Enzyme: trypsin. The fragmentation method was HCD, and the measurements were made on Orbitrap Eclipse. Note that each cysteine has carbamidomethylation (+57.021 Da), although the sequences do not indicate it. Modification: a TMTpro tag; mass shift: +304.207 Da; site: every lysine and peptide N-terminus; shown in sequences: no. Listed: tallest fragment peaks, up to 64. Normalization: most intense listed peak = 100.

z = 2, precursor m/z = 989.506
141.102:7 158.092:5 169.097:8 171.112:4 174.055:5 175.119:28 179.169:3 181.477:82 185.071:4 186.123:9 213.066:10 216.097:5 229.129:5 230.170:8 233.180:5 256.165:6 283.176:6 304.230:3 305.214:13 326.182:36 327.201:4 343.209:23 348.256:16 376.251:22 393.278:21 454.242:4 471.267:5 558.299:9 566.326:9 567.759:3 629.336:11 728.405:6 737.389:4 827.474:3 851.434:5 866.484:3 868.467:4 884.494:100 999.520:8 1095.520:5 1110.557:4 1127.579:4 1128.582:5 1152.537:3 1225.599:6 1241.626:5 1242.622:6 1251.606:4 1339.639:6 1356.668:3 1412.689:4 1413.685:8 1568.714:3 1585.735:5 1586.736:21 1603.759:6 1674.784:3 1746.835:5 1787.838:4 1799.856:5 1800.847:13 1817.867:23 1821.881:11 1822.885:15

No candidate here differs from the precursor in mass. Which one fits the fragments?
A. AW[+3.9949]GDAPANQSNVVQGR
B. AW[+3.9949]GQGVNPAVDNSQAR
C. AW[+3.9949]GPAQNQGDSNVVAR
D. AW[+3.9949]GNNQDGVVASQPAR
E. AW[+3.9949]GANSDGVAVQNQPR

D, sequence AW[+3.9949]GNNQDGVVASQPAR. Matched b and y ions stand at 4 for A, 4 for B, 4 for C, 16 for D and 4 for E.

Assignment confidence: highly likely, 90%
Peaks accounted for: 141.102 is internal-PA-28 | 158.092 is y1-17 | 169.097 is internal-PA | 171.112 is internal-VA | 175.119 is y1 | 216.097 is internal-SQ | 229.129 is y2-17 | 256.165 is internal-GVV | 305.214 is cleaved tag | 326.182 is y3-17 | 327.201 is internal-GVVA | 343.209 is y3 | 348.256 is a1 | 376.251 is b1 | 454.242 is y4-17 | 471.267 is y4 | 558.299 is y5 | 566.326 is b2 | 629.336 is y6 | 728.405 is y7 | 737.389 is b4 | 827.474 is y8 | 851.434 is b5 | 866.484 is y9-18 | 884.494 is y9 | 999.520 is y10 | 1110.557 is y11-17 | 1127.579 is y11 | 1128.582 is y11 13C | 1241.626 is y12 | 1242.622 is y12 13C | 1412.689 is y14 | 1585.735 is y15-17